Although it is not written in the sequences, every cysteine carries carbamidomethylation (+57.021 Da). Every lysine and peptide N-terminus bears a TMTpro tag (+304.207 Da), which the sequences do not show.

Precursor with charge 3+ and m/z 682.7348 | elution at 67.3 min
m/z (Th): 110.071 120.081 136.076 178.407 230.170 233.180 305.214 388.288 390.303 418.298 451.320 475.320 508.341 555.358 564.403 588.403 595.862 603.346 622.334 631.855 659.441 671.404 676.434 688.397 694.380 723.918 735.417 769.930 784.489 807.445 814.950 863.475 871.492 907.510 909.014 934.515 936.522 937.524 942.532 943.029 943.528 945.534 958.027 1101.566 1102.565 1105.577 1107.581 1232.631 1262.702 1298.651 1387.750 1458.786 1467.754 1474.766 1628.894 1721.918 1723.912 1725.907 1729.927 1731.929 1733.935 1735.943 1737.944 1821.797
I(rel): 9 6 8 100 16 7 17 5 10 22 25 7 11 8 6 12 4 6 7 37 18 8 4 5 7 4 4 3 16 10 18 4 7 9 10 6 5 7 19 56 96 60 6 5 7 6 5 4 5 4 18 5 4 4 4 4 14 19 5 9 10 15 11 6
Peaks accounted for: imm(Y) = 136.08; intact tag = 305.21; a1+ = 390.30; b1+ = 418.30; y1+ = 451.32; b2+ = 475.32; y2+ = 508.34; b3+ = 588.40; b4+ = 659.44; y3+ = 671.40; y9++ = 694.38; y4+ = 784.49; y12++ = 814.95; b9+ = 1262.70; y9+ = 1387.75; y10+ = 1458.79; y12+ = 1628.89
Top hit: LGLAPQIQDLYGK, carrying a sodium ion in place of a proton (+21.982 Da) at an undetermined site (fairly high)
Taxon: Homo sapiens

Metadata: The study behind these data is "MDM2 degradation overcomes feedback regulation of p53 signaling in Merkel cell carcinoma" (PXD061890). Sample source (organism): Homo sapiens. Protease for the digest: trypsin. The fragmentation method was HCD, and the measurements were made on Orbitrap Fusion Lumos.